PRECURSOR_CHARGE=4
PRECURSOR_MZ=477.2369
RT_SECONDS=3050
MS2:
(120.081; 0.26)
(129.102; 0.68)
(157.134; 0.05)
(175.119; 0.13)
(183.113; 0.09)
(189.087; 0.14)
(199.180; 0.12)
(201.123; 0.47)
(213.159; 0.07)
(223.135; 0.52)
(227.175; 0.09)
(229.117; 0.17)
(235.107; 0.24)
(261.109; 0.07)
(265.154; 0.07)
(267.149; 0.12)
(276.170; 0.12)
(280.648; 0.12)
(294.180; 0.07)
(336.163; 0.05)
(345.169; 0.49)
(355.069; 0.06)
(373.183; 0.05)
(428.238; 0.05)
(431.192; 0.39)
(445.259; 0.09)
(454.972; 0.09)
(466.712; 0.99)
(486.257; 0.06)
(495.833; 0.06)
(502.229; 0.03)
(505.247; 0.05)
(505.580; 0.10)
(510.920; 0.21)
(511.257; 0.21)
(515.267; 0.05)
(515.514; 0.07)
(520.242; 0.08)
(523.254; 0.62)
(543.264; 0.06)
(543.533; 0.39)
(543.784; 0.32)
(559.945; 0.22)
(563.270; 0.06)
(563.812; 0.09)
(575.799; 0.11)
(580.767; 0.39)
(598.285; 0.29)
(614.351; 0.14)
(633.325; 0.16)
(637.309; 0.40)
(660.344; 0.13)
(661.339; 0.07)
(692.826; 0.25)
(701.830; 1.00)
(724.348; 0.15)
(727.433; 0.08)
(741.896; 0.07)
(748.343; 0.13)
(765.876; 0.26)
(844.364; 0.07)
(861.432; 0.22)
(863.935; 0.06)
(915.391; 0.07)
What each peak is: {"y1": 175.12, "y3": 445.26, "y3++": 223.14, "y4++": 280.65, "y5++": 345.17, "y7++": 431.19, "y8++": 466.71, "y9++": 523.25, "y10++": 580.77, "y11++": 637.31, "y12++": 701.83, "y13++": 765.88, "y13+++": 510.92, "y14+++": 559.95, "y15+++": 598.29, "b2": 229.12, "b5": 633.33, "b7": 861.43, "y3-NH3": 428.24, "y4-NH3": 543.26, "y5-H2O++": 336.16, "y8-NH3": 915.39, "y12-H2O++": 692.83, "a2": 201.12, "FK internal": 276.17, "KELD internal": 486.26, "DFKE internal": 520.24, "immonium F": 120.08, "y13+++ 13C": 511.26}
Assignment: IDFKELDIAGDEDNRR (0.99)
Modified residues: none
Molecular formula: C80H128N24O30
Precursor error: -2.3 ppm
Explained intensity: 66%
Cleavages seen: 13 of 15
Precursor neutral mass: 1904.918 Da
Order not fixed by the main ion series: G10-D11, N14-R15

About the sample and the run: The sample comes from Homo sapiens. The sample was digested using trypsin. Fragmentation by HCD.